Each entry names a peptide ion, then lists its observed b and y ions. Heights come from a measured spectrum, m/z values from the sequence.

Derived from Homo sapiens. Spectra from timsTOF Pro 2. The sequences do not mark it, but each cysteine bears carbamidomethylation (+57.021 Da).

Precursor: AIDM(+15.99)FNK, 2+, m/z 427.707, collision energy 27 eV
261.1557 49 y(2)+
300.1554 39 b(3)+
408.2242 32 y(3)+
447.1908 34 b(4)+
555.2595 68 y(4)+
670.2865 100 y(5)+
708.3021 21 b(6)+
783.3705 36 y(6)+

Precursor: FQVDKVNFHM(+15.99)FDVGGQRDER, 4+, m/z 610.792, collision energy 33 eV
276.1343 56 b(2)+
304.1616 80 y(2)+
409.1992 95 y(7)++
419.1885 82 y(3)+
458.7334 74 y(8)++
589.7811 86 y(10)++
618.3246 27 b(5)+
631.8030 100 b(10)++
663.2988 60 y(11)++
717.3930 39 b(6)+
731.8282 77 y(12)++
760.3696 84 y(6)+
805.3624 80 y(13)++
812.3848 21 b(13)++
817.3911 51 y(7)+
831.4359 73 b(7)+
862.3839 83 y(14)++
911.9181 45 y(15)++
916.4595 21 y(8)+
978.5043 32 b(8)+
1178.5549 38 y(10)+

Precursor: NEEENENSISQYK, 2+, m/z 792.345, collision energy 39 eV
244.0928 58 b(2)+
310.1761 56 y(2)+
373.1354 43 b(3)+
438.2347 72 y(3)+
502.1780 81 b(4)+
525.2667 86 y(4)+
616.2209 47 b(5)+
638.3508 75 y(5)+
725.3828 99 y(6)+
745.2635 79 b(6)+
839.4258 63 y(7)+
859.3065 47 b(7)+
946.3384 56 b(8)+
968.4683 99 y(8)+
1059.4225 47 b(9)+
1082.5112 100 y(9)+
1211.5538 64 y(10)+
1274.5132 28 b(11)+
1340.5964 64 y(11)+

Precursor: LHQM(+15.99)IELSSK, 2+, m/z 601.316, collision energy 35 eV
234.1448 78 y(2)+
251.1503 87 b(2)+
321.1768 44 y(3)+
379.2088 39 b(3)+
434.2609 69 y(4)+
526.2442 48 b(4)+
563.3035 62 y(5)+
639.3283 34 b(5)+
676.3876 55 y(6)+
768.3709 100 b(6)+
823.4230 49 y(7)+
881.4550 32 b(7)+
951.4816 96 y(8)+
968.4870 27 b(8)+
1055.5190 72 b(9)+
1088.5405 46 y(9)+

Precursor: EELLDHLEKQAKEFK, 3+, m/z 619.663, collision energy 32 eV
372.1765 55 b(3)+
551.3188 56 y(4)+
622.3559 56 y(5)+
743.4066 84 y(12)++
799.9487 42 y(13)++
855.9385 65 b(14)++
864.4700 100 y(14)++

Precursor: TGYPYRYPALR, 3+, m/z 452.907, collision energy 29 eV
359.2401 43 y(3)+
456.2929 31 y(4)+
469.7640 100 y(7)++
518.2903 54 y(8)++
599.8220 77 y(9)++
619.3562 31 y(5)+
628.3328 57 y(10)++
1035.5735 7 y(8)+

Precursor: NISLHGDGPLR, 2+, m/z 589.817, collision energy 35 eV
428.2504 37 b(4)+
442.2773 100 y(4)+
557.3042 56 y(5)+
614.3256 56 y(6)+
622.3307 29 b(6)+
737.3577 22 b(7)+
751.3846 35 y(7)+
864.4686 17 y(8)+
951.5007 23 y(9)+

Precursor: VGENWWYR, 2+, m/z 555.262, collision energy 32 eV
338.1823 83 y(2)+
524.2616 49 y(3)+
586.2620 57 b(5)+
710.3409 100 y(4)+
824.3839 54 y(5)+
935.4046 30 b(7)+
953.4265 45 y(6)+
1010.4479 49 y(7)+

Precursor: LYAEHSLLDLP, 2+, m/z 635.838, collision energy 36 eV
477.2344 42 b(4)+
614.2933 86 b(5)+
701.3253 68 b(6)+
814.4094 45 b(7)+
927.4935 30 b(8)+
1042.5204 100 b(9)+
1155.6045 53 b(10)+

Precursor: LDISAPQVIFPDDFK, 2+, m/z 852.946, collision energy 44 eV
429.2344 85 b(4)+
500.2715 58 b(5)+
621.2878 89 y(5)+
768.3563 72 y(6)+
881.4404 90 y(7)+
980.5088 81 y(8)+
1108.5674 100 y(9)+
1205.6201 25 y(10)+

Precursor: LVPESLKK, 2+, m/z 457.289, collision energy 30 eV
275.2078 24 y(2)+
388.2918 7 y(3)+
475.3239 18 y(4)+
526.2871 15 b(5)+
604.3665 25 y(5)+
701.4192 100 y(6)+
800.4876 8 y(7)+

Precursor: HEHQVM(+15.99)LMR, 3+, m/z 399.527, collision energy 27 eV
266.6168 46 b(4)++
267.1088 31 b(2)+
306.1594 23 y(2)+
404.1677 36 b(3)+
419.2435 38 y(3)+
465.7361 58 y(7)++
532.2263 100 b(4)+
566.2789 11 y(4)+
631.2947 51 b(5)+
665.3473 34 y(5)+
793.4059 10 y(6)+

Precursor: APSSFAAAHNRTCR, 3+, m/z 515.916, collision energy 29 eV
457.7223 63 y(7)++
477.7250 52 b(10)++
592.2984 68 y(4)+
602.2936 56 y(10)++
686.3148 48 b(13)++
689.3257 17 y(12)++
703.3409 100 b(8)+
706.3413 82 y(5)+
843.4002 41 y(6)+
1056.5116 62 y(9)+